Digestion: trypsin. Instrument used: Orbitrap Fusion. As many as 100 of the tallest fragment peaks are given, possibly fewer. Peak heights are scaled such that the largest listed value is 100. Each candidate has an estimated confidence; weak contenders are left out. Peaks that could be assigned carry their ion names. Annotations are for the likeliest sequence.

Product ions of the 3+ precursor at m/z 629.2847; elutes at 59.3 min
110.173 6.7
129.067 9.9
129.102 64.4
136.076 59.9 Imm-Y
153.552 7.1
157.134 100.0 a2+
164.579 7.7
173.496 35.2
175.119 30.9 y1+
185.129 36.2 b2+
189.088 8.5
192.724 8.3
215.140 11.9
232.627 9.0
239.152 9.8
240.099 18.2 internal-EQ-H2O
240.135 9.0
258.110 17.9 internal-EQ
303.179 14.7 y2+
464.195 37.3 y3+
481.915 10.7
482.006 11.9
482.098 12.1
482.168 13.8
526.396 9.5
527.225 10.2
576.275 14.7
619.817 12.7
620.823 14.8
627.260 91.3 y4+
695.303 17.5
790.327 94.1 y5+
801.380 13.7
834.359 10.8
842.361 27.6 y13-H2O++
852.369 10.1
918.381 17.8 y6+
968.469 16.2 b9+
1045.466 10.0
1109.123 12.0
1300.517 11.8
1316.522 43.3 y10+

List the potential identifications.
1. ALEQKPDDAQYYC(cm)QR | 0.99

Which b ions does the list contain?
b2 and b9.

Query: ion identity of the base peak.
The signal at m/z 157.134 is annotated a2+: the first 2 residues (AL), charge 1+, minus CO.

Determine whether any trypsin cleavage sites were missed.
It has none.

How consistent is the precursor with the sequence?
The error is +0.6 ppm, given a calculated m/z of 629.2844.